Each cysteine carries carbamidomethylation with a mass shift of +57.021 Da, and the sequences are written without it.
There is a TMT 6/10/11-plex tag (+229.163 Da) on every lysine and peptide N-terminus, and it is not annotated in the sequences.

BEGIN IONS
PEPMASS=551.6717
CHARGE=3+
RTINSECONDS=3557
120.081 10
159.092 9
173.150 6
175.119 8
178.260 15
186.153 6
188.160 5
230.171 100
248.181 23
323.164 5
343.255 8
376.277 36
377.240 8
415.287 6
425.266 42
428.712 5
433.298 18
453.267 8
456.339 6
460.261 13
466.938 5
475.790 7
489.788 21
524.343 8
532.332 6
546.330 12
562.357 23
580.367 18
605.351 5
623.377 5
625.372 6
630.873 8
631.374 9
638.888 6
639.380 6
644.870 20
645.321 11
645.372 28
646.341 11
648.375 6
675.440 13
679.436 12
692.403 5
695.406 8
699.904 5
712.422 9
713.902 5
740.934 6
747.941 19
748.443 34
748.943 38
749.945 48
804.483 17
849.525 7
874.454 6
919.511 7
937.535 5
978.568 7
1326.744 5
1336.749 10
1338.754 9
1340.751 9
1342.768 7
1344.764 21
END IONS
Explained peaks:
376.277 → y1 +K
562.357 → y2 +W
675.440 → y3 +L
804.483 → y4 +E
919.511 → y5 +D
460.261 → y5++
638.888 → y6++ +K
377.240 → b1 +F
849.525 → b3 +KD
425.266 → b3++
978.568 → b4 +E
489.788 → b4++
546.330 → b5++ +L
120.081 → immonium F
159.092 → immonium W
230.171 → intact tag
Leading candidate: FKDELWK
Match confidence: 0.99
Modifications: only the fixed ones; Chemical formula: C71[13C]12H128N13[15N]3O18; Mass error: +1.6 ppm; Intensity explained: 38%; Cleavages seen: 6 of 6; Measured neutral mass: 1651.993 Da
Probable second peptide in the scan: TEWLDGKHVVFGK (4+, m/z 551.58): y2 433.298, y3 580.367, b3 646.341, y4 679.436, b5 874.454

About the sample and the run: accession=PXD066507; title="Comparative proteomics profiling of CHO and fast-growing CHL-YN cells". The analysed material came from Cricetulus griseus. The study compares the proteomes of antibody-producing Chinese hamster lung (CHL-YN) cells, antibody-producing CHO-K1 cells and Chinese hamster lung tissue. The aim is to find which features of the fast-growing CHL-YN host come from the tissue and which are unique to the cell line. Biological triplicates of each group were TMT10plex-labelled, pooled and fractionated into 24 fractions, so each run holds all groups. Sample details: tmt channels: CHO-K1-IgG cells, CHL-YN-IgG cells, lung tissue (triplicates); fraction: 24. Proteins were proteolysed with trypsin. MS/MS on Orbitrap Fusion Lumos, fragmentation by HCD.